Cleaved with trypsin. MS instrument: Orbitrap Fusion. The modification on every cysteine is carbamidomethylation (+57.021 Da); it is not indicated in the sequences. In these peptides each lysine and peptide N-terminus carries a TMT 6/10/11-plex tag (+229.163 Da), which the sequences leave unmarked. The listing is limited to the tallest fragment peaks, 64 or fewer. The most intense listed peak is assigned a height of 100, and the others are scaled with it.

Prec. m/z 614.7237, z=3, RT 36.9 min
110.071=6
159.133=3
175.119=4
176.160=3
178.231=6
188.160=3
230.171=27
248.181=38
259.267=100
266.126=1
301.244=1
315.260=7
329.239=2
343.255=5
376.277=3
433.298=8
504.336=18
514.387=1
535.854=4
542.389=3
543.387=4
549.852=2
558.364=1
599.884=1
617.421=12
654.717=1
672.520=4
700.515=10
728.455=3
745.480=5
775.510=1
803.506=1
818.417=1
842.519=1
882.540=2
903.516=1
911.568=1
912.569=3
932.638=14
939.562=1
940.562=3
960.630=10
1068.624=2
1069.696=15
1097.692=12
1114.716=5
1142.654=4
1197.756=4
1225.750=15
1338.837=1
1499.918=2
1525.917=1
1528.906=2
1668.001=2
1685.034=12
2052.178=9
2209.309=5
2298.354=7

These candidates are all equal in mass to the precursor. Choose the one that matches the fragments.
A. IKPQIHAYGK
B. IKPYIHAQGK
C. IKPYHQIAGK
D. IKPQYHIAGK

Option C.

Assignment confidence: firm
Fragment annotation: y1 (376.277); y2 (433.298); y3 (504.336); y4 (617.421); y5 (745.480); y6 (882.540); y8 (1142.654); y9 (1499.918); b1 (343.255); b2 (700.515); b4 (960.630); b5 (1097.692); b6 (1225.750); b7 (1338.837); y5-NH3 (728.455); a1 (315.260); a2 (672.520); a4 (932.638); a5 (1069.696); a6 (1197.756); imm H (110.071); intact tag (230.171)